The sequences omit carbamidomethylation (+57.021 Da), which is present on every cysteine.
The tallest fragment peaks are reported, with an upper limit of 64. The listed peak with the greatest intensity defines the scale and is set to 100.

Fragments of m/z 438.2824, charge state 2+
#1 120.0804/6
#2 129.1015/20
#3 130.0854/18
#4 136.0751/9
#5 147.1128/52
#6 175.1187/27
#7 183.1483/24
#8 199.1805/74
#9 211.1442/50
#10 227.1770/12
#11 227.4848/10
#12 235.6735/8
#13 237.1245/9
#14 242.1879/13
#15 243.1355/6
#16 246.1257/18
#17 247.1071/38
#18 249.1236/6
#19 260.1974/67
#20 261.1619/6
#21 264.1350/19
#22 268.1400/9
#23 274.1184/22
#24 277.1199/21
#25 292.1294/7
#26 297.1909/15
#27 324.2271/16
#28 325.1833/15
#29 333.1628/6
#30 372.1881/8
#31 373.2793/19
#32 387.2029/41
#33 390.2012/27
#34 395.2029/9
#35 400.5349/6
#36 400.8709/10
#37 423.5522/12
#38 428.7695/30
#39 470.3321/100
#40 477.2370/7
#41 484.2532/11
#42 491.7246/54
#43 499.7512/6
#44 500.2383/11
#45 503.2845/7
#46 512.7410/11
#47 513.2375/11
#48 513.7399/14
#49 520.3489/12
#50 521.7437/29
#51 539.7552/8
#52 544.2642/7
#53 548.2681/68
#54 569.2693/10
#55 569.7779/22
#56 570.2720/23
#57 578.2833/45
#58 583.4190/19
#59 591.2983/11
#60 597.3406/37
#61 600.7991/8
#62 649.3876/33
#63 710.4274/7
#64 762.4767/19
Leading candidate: LIEFLLK (prob. 90%) / LLEFLIK (prob. 10%)
Chemical formula: C44H74N8O10 | Monoisotopic mass: 874.5528 Da | Precursor error: -2.9 ppm | Explained intensity: 28% | Measured neutral mass: 874.550 Da
Assignments for the first candidate: {"120.0804": "immonium F", "129.1015": "y1-H2O+", "130.0854": "y1-NH3+", "147.1128": "y1+", "199.1805": "a2+", "227.1770": "b2+", "242.1879": "y2-H2O+", "260.1974": "y2+", "373.2793": "y3+", "390.2012": "IEF internal", "503.2845": "b4+", "520.3489": "y4+", "649.3876": "y5+", "762.4767": "y6+"}

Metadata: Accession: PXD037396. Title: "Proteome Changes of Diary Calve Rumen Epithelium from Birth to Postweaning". Taxonomy: Bos taurus. Sample details: strain: Holstein; material: rumen epithelium. Protein cleavage by trypsin. Spectra from Q Exactive HF, fragmentation method HCD.